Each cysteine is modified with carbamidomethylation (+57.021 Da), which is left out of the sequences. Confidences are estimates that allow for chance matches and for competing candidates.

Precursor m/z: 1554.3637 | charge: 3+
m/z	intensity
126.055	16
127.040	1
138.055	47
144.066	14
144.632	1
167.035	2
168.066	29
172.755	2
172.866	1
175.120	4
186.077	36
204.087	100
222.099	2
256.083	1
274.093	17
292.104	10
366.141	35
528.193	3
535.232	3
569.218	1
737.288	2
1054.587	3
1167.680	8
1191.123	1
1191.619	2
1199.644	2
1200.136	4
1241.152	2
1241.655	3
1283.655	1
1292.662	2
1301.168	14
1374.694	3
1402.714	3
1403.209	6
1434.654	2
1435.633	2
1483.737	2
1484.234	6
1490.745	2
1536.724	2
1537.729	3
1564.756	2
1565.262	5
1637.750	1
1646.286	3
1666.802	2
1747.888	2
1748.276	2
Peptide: KIESINQQLLPLGNISDNMDR, glycosylated (about 2263 Da of glycan, composition uncertain), 90%
Ions assigned:
126.055	16	unassigned
127.040	1	unassigned
138.055	47	ox HexNAc fragment
144.066	14	ox HexNAc fragment
144.632	1	unassigned
167.035	2	unassigned
168.066	29	ox HexNAc-2H2O
172.755	2	unassigned
172.866	1	unassigned
175.120	4	y1
186.077	36	ox HexNAc-H2O
204.087	100	ox HexNAc
222.099	2	unassigned
256.083	1	unassigned
274.093	17	ox NeuAc-H2O
292.104	10	ox NeuAc
366.141	35	ox HexHexNAc
528.193	3	ox Hex2HexNAc
535.232	3	y4
569.218	1	unassigned
737.288	2	y6
1054.587	3	b9
1167.680	8	b10
1191.123	1	unassigned
1191.619	2	unassigned
1199.644	2	Y0++
1200.136	4	Y0++ M+1
1241.152	2	unassigned
1241.655	3	unassigned
1283.655	1	unassigned
1292.662	2	unassigned
1301.168	14	Y1++
1374.694	3	unassigned
1402.714	3	Y2++
1403.209	6	Y2++ M+1
1434.654	2	unassigned
1435.633	2	unassigned
1483.737	2	Y3++
1484.234	6	Y3++ M+1
1490.745	2	unassigned
1536.724	2	unassigned
1537.729	3	unassigned
1564.756	2	Y4++
1565.262	5	Y4++ M+1
1637.750	1	unassigned
1646.286	3	unassigned
1666.802	2	unassigned
1747.888	2	unassigned
1748.276	2	unassigned

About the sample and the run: Species sampled: Homo sapiens. Experimental condition: material: integrin adhesion complexes from keratinocytes; time: 72 h culture; extract: DTBP-crosslinked integrin adhesion complex isolation, in-gel trypsin digestion. Protease: trypsin. Spectra were acquired on Q Exactive HF.